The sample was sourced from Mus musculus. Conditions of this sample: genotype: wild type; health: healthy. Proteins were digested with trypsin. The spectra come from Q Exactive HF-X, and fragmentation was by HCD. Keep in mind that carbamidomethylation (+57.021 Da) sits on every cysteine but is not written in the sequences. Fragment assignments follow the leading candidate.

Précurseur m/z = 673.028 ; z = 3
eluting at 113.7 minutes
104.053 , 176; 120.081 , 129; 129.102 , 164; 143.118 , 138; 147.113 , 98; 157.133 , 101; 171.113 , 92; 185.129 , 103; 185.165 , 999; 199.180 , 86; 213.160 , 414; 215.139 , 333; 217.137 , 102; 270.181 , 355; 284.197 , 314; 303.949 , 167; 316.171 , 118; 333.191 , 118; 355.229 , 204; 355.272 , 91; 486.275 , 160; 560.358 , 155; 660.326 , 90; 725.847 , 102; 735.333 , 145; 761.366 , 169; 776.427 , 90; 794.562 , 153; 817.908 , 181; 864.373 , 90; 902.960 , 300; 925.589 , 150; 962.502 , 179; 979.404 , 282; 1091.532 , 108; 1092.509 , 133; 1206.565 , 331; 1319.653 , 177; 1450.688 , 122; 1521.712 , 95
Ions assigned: y1 +K (147.113), y2 +W (333.191), y6 (735.333), y7 +E (864.373), y8 +D (979.404), b8 (794.562), b9 +M (925.589), y1-H2O (129.102), y2-NH3 (316.171), b15-H2O++ (776.427), immonium M (104.053)
Hits:
- VKVLGILAMIDEGETDWK [good]
Elemental formula: C91H149N21O28S
Matched intensity: 21%
Protein: Inorganic pyrophosphatase (Ppa1, Q9D819)
Protein positions: 138-155
Protein's organism: Mus musculus
Precursor neutral mass: 2016.062 Da